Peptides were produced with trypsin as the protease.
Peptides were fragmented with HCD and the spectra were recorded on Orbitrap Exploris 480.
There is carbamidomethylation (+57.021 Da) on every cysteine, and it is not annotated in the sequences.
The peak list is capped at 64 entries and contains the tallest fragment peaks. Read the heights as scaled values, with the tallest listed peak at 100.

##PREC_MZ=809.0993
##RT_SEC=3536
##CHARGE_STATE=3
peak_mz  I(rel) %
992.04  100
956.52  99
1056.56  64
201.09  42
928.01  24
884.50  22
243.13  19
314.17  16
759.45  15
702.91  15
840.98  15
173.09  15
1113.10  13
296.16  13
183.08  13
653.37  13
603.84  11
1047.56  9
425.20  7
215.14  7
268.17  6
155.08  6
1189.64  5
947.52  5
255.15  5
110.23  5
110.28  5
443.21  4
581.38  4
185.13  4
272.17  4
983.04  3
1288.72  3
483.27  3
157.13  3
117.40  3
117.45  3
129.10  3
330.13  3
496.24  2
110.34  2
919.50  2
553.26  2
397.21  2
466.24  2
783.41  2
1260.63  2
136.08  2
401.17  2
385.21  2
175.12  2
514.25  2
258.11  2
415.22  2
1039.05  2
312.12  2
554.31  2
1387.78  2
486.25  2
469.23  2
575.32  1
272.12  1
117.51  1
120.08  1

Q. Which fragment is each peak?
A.
- y_1+, 175.12
- y_2+, 272.17
- y_4+, 483.27
- y_5+, 554.31
- y_7+, 783.41
- y_10++, 575.32
- y_11++, 603.84
- y_12++, 653.37
- y_13++, 702.91
- y_14++, 759.45
- y_15++, 840.98
- y_16++, 884.50
- y_17++, 928.01
- y_18++, 956.52
- y_19++, 992.04
- y_20++, 1056.56
- y_21++, 1113.10
- b_2+, 201.09
- b_3+, 314.17
- b_4+, 443.21
- b_5+, 514.25
- y_2-NH3+, 255.15
- y_4-NH3+, 466.24
- y_11-NH3+, 1189.64
- y_12-NH3+, 1288.72
- y_13-NH3+, 1387.78
- y_17-NH3++, 919.50
- y_18-H2O++, 947.52
- y_19-H2O++, 983.04
- y_20-H2O++, 1047.56
- b_2-H2O+, 183.08
- b_3-H2O+, 296.16
- b_4-H2O+, 425.20
- b_5-H2O+, 496.24
- b_6-H2O+, 553.26
- a_2+, 173.09
- a_4+, 415.22
- a_5+, 486.25
- internal AL-CO, 157.13
- internal AL, 185.13
- internal IT, 215.14
- internal LE, 243.13
- internal EAG, 258.11
- internal ALEA, 385.21
- imm Y, 136.08

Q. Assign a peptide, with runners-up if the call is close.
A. EALEAGSSYLVVGRPITQAPNPR (very high)

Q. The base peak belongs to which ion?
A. m/z 992.04: y_19++, the last 19 residues (AGSSYLVVGRPITQAPNPR), charge 2+.

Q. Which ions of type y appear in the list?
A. y1, y2, y4, y5, y7, y10, y11, y12, y13, y14, y15, y16, y17, y18, y19, y20 and y21.

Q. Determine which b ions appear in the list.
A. b2, b3, b4 and b5.

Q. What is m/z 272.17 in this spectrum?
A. m/z 272.17: y_2+, the last 2 residues (PR), charge 1+.